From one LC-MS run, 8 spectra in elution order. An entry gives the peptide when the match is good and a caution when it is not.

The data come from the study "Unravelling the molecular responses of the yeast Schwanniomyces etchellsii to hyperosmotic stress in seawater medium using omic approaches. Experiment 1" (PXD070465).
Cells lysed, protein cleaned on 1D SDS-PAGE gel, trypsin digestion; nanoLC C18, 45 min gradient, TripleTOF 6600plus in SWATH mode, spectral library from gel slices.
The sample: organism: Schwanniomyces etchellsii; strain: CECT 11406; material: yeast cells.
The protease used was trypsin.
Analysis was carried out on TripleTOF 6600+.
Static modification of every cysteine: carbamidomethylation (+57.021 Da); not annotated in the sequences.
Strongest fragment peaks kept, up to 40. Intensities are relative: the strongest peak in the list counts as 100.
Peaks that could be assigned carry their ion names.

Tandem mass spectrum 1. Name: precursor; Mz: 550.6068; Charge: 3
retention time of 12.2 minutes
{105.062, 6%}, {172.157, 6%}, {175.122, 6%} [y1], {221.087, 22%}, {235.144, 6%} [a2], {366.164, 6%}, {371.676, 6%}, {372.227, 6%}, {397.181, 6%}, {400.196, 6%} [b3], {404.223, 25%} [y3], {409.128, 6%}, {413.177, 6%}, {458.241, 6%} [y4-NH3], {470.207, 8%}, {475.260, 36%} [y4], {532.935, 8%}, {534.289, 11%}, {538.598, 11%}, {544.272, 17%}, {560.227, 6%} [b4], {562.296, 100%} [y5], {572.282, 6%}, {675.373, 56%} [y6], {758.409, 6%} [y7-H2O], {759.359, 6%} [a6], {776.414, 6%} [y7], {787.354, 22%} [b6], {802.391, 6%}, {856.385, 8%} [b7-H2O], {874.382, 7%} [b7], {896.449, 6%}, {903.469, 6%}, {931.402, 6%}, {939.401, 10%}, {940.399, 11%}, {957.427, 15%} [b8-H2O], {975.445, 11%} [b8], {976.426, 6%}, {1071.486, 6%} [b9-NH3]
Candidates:
  YVHCLNSTLSATQR (prob. 0.99)
Monoisotopic mass: 1648.7991 Da; Order not fixed by the main ion series: Y1-H3, L5-N6, T12-Q13

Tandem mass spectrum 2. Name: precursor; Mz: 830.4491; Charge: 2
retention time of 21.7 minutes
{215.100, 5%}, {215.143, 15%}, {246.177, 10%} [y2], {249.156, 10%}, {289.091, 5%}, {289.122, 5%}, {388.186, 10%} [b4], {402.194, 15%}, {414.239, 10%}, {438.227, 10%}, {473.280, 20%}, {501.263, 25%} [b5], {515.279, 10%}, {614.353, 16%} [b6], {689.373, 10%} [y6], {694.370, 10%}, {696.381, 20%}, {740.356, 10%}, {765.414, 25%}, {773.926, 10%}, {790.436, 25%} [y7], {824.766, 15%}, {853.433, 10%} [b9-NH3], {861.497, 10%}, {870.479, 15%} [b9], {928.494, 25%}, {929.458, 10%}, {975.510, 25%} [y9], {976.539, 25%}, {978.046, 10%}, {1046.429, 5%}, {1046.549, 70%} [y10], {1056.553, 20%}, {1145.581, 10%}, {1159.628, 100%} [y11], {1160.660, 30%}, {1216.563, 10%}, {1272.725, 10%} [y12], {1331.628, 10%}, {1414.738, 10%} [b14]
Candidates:
  VSSNIIANATQSDIVK (prob. 0.90)
Monoisotopic mass: 1658.8839 Da; Order not fixed by the main ion series: V1-N4, N8-A9, Q11-I14, V15-K16

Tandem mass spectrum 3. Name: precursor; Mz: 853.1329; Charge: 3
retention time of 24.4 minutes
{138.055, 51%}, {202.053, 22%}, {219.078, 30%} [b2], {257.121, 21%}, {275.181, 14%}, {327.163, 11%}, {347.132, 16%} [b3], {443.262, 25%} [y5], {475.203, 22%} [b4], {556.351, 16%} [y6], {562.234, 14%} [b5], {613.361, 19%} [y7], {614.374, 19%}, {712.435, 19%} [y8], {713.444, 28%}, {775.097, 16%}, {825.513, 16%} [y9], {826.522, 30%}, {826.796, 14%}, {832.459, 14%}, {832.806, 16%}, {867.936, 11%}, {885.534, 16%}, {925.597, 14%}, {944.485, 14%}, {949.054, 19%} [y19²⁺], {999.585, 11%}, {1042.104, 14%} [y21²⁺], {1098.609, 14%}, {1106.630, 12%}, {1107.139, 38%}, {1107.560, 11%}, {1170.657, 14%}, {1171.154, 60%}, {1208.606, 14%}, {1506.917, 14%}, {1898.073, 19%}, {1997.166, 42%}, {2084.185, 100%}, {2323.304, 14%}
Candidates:
  AM[+15.9949]QQSVEYVRPAGTVVLVGLPAGAK (prob. 0.90)
Monoisotopic mass: 2556.3734 Da; Order not fixed by the main ion series: A1-M2, E7-V16, P21-K25

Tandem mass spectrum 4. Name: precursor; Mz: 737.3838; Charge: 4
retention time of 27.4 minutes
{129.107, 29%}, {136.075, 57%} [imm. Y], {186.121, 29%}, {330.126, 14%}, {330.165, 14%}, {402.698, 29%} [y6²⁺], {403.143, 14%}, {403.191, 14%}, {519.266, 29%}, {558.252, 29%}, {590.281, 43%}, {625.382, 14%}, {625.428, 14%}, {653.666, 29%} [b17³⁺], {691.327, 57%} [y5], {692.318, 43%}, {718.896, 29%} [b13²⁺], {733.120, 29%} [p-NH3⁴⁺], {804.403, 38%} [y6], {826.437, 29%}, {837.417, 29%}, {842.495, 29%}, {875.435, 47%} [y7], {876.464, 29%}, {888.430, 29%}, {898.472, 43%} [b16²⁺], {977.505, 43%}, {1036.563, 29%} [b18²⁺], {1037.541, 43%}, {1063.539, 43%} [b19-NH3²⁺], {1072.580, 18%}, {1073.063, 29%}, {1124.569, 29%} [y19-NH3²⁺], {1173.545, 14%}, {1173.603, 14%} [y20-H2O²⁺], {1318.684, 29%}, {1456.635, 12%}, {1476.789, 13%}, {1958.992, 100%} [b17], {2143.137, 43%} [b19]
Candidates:
  ERPVTVNGQIVSRPMMYLALTYDHR (prob. 0.90)
Monoisotopic mass: 2945.5004 Da; Order not fixed by the main ion series: E1-R13, P14-M16, T21-R25

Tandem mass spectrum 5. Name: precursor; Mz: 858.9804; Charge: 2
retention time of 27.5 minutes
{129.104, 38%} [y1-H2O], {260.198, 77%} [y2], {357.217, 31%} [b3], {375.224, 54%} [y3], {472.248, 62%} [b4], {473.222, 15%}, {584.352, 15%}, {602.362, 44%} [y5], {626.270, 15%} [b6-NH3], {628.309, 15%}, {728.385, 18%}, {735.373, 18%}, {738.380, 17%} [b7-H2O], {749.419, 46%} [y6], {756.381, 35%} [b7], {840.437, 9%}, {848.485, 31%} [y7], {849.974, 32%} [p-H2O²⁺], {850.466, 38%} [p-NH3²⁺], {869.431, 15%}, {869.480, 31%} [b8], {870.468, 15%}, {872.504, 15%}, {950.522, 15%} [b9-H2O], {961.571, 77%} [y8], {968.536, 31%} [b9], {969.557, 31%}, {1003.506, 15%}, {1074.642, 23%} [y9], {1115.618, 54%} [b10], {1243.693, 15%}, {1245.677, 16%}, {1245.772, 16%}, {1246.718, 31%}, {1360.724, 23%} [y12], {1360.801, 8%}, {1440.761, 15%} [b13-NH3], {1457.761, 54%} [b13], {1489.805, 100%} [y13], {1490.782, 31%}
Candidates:
  KVEDGNILVFQVDIK (prob. 0.99)
Monoisotopic mass: 1715.9458 Da; Order not fixed by the main ion series: K1-V2, G5-N6, Q11-V12, I14-K15

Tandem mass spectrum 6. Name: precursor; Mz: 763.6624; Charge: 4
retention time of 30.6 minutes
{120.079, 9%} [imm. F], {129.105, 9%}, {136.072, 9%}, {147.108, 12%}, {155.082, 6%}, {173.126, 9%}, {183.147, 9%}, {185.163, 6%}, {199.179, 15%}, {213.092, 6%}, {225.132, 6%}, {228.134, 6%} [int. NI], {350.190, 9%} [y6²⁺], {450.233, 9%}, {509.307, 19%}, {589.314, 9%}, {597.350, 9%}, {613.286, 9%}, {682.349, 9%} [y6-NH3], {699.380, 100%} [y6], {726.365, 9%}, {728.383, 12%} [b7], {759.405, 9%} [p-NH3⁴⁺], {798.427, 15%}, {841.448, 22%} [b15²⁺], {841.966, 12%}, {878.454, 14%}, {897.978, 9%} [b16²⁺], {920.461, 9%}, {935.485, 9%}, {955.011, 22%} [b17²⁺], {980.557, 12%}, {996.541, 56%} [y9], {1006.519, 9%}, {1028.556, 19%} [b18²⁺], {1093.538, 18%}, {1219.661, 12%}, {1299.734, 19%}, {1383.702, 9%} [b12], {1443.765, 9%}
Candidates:
  ASDLLLDKHNIYVQAINFPTVPIGQER (prob. 0.90)
Monoisotopic mass: 3050.6189 Da; Order not fixed by the main ion series: A1-D7, K8-Y12, V13-A15, P19-V21, P22-R27

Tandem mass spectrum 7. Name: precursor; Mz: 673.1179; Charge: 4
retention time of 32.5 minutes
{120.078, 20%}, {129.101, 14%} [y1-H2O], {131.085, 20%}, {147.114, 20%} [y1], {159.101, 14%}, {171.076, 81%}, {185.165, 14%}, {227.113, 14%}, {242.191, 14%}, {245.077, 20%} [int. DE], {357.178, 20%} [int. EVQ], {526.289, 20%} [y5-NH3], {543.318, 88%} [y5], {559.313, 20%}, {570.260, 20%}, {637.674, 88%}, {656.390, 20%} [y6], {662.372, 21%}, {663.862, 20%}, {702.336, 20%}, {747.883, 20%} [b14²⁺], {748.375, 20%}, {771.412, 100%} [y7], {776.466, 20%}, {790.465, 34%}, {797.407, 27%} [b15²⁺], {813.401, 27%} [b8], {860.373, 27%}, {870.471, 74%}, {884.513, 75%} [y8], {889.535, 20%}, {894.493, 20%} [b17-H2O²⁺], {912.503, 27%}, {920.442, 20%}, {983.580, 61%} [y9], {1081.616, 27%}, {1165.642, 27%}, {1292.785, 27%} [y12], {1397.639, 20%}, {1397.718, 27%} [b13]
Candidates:
  LKEAGANEVQIDEPVLVLDLPEAVK (prob. 0.90)
Monoisotopic mass: 2688.4586 Da; Order not fixed by the main ion series: L1-E8, V9-E13, P21-V24

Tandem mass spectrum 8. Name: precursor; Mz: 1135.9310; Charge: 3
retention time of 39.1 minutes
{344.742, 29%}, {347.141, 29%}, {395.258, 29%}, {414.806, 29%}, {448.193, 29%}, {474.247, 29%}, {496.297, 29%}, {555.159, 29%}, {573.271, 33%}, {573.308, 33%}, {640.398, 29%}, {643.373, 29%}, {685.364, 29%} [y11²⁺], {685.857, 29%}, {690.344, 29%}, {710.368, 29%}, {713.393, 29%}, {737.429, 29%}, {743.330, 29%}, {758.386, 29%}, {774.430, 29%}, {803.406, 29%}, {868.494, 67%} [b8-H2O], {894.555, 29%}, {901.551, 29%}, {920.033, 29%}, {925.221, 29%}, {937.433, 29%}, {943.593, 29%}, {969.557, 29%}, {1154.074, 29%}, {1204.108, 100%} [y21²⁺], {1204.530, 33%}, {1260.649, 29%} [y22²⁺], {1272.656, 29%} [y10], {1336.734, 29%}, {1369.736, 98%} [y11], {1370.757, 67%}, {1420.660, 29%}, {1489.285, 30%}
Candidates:
  VLLSICSLLTDANPDDPLVPEIAHIYKQDR (prob. 0.60)
  other (prob. 0.40)